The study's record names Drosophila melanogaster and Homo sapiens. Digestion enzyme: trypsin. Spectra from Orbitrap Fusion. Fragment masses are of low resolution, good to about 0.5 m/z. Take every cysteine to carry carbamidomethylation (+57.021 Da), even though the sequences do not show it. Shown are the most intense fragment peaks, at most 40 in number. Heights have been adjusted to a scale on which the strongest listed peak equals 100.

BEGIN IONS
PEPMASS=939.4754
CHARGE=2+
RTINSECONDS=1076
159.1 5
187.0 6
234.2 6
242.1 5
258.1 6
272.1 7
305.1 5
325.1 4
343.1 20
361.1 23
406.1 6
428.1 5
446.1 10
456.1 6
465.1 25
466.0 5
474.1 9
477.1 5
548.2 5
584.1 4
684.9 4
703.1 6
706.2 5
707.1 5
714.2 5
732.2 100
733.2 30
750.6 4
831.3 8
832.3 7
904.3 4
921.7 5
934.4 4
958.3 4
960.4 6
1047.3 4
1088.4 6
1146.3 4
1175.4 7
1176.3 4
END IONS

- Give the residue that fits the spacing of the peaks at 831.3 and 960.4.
  Measured gap 129.1 versus residue mass 129.0: a match to glutamate (E).

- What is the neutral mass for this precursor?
  Result 1876.936 Da; calc: (m/z − 1.00728) × 2.

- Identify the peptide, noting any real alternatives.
  TSTAIQTSQEVPGISGSSK
Probability: 0.99
Other possibilities: none close

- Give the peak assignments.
  272.1 = b3-H2O | 343.1 = b4-H2O | 361.1 = b4 | 446.1 = a5 | 456.1 = b5-H2O | 465.1 = y5 | 466.0 = y5 iso1 | 474.1 = b5 | 584.1 = b6-H2O | 714.2 = y8-H2O | 732.2 = y8 | 733.2 = y8 iso1 | 831.3 = y9 | 960.4 = y10 | 1047.3 = b10 | 1088.4 = y11 | 1175.4 = y12 | 1176.3 = y12 iso1

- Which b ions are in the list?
  b4, b5 and b10.

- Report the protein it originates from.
  Double parked, isoform A (dup, Q7JVY2, Drosophila melanogaster), residues 564 to 582.